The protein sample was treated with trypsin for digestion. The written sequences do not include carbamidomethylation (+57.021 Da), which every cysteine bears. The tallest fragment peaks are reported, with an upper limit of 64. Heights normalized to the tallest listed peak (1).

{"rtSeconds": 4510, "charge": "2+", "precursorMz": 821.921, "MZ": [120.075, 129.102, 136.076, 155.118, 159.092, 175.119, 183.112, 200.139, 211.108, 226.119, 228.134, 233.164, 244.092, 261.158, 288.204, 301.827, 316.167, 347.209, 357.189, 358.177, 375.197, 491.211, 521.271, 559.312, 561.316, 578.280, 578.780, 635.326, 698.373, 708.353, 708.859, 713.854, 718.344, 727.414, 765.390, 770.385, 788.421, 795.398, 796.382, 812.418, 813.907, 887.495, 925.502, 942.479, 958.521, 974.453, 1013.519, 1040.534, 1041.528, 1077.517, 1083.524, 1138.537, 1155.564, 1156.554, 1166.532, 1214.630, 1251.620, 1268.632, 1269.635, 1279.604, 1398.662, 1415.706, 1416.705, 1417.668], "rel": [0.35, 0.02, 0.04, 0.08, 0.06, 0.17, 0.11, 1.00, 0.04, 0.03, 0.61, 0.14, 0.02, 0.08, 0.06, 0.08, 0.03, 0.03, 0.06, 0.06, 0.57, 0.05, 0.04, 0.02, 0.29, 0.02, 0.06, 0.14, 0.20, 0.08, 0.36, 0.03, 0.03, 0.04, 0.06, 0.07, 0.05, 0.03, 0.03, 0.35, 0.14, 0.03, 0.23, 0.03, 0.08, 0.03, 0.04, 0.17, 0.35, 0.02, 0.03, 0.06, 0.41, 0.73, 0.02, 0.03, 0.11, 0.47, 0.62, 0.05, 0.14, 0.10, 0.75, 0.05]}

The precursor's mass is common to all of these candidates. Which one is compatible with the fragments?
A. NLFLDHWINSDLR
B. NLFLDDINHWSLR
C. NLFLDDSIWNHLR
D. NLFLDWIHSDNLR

B.

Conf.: 0.99
Peak labels:
159.092	immonium W
175.119	y1
200.139	a2
211.108	b2-NH3
228.134	b2
233.164	int LF-CO
261.158	int LF
288.204	y2
347.209	a3
357.189	b3-H2O
358.177	b3-NH3
375.197	b3
491.211	int FLDD
561.316	y4
578.280	y9++
698.373	y5
708.353	y11++
718.344	b6
795.398	y6-NH3
812.418	y6
925.502	y7
1040.534	y8
1138.537	y9-NH3
1155.564	y9
1251.620	y10-NH3
1268.632	y10
1269.635	y10 M+1
1398.662	y11-NH3
1415.706	y11